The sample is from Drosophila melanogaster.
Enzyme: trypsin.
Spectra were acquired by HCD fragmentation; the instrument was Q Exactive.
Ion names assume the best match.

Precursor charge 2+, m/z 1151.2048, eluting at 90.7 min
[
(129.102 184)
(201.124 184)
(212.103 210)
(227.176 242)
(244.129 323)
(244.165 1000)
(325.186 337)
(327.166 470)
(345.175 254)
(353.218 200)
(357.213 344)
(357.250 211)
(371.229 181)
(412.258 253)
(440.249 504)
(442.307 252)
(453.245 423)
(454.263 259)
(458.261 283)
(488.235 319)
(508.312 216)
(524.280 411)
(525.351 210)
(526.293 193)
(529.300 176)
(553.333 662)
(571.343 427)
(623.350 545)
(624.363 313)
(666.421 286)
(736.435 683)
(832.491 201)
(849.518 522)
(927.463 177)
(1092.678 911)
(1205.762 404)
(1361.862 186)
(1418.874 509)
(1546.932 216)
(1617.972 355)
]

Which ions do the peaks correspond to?
ion	m/z
y1-H2O	129.102
LS internal	201.124
PN internal	212.103
b2	227.176
SGV internal	244.129
y2	244.165
LPN internal	325.186
SGVT internal	345.175
b4-H2O	353.218
LSGV internal	357.213
y3	357.250
b4	371.229
IQAV internal	412.258
PNIQ internal	453.245
PNIQA internal	524.280
b6-H2O	553.333
b6	571.343
PNIQAV internal	623.350
b7-H2O	666.421
y10	1092.678
y11	1205.762
y13	1361.862
y14	1418.874
y15	1546.932
y16	1617.972

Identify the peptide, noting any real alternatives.
LLSGVTIAQGGVLPNIQAVLLPK
Assignment confidence: probable
Runners-up: none

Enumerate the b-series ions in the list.
b2, b4 and b6.

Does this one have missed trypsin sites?
No, none.

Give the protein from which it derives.
Histone H2A (His2A, P84051), residues 96 to 118; the same sequence is also encoded elsewhere (other genes: 1).